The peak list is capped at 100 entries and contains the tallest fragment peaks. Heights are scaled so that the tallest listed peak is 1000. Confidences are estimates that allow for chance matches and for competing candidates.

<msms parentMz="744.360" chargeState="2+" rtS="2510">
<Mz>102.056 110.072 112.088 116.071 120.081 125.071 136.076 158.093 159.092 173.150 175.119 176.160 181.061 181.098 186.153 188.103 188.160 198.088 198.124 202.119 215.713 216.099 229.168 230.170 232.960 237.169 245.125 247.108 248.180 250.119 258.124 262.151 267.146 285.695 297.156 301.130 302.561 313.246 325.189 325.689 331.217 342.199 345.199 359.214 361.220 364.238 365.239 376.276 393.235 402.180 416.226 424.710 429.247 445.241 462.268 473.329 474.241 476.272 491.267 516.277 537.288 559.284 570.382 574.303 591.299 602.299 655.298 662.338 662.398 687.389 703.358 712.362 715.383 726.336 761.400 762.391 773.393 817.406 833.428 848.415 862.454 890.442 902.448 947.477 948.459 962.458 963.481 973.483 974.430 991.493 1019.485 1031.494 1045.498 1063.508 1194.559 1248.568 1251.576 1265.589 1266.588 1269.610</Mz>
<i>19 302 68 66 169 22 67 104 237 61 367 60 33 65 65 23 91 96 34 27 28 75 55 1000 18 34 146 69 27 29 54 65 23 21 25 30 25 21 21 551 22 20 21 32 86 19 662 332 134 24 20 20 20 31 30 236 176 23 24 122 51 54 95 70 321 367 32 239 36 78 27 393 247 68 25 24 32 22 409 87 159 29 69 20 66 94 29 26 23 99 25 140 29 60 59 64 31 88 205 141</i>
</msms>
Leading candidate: [TMT6plex]-YM[Oxidation]DAWNTVSR
How sure: fairly high
Modified residues: a TMT 6/10/11-plex tag on the N-terminus and oxidation on M2 | Formula: C62[13C]4H99N16[15N]O20S | Theoretical neutral mass: 1486.7078 Da | Share of listed intensity explained: 48% | Observed mass: 1486.705 Da | Stretches of unproven order: W5-N6
Peak assignments:
230.170,intact tag
365.239,a1
833.428,y7
712.362,prec-CH4SO++
175.119,y1
591.299,b3-CH4SO
662.338,b4-CH4SO
159.092,immonium W
245.125,y2-NH3
1031.494,y9-CH4SO
393.235,b1
158.093,y1-NH3
962.458,b6-CH4SO
848.415,b5-CH4SO
361.220,y3
112.088,immonium R-NH3
726.336,b4
136.076,immonium Y
948.459,y8
262.151,y2
1063.508,b7-CH4SO
559.284,y5-NH3
655.298,b3
445.241,y4-NH3
462.268,y4
402.180,int WNT
762.391,y6
476.272,b2-CH4SO

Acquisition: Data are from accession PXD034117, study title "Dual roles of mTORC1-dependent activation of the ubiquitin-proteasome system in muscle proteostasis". The biological source of the sample is Mus musculus. Sample conditions: material: skeletal muscle. Protein cleavage by trypsin. Data were collected on Q Exactive HF.